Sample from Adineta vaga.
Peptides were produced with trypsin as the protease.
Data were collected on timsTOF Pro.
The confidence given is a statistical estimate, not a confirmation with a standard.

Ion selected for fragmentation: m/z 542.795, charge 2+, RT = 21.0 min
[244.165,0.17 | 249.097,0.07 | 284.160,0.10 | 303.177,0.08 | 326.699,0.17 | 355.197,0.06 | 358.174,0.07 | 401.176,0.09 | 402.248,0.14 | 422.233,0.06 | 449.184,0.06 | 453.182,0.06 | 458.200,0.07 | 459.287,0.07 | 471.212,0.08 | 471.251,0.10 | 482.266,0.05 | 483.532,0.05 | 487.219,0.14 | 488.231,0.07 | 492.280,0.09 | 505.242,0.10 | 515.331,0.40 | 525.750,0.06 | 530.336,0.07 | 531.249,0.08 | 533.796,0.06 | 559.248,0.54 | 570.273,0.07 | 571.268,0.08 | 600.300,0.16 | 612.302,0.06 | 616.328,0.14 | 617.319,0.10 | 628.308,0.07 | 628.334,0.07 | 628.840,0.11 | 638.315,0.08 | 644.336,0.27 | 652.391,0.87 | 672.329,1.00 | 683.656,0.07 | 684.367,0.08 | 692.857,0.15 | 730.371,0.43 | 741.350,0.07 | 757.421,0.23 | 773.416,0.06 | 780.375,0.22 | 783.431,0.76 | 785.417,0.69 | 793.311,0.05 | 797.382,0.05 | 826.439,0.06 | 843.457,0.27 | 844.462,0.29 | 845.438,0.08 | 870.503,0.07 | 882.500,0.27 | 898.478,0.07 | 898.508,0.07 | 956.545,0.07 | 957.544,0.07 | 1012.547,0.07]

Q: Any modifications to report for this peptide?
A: No modifications to list.

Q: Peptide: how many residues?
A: Peptide length = 9 residues.

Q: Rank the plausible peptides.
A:
1. TTVMHLVQR	90%

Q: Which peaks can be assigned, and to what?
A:
284.160 → b3-18
303.177 → y2
326.699 → y5^2
402.248 → y3
492.280 → y8^2
515.331 → y4
533.796 → precursor-18^2
570.273 → b5
652.391 → y5
783.431 → y6
882.500 → y7
Further peaks fit a co-eluting peptide: REDGTLIINKDEPK, charge 3, m/z 543.29; its peaks: y2 244.165, b3 401.176, b4 458.200, b5 559.248, y5 616.328, b6 672.329, y6 730.371, b7 785.417, y7 843.457, b8 898.508, y8 956.545, b9 1012.547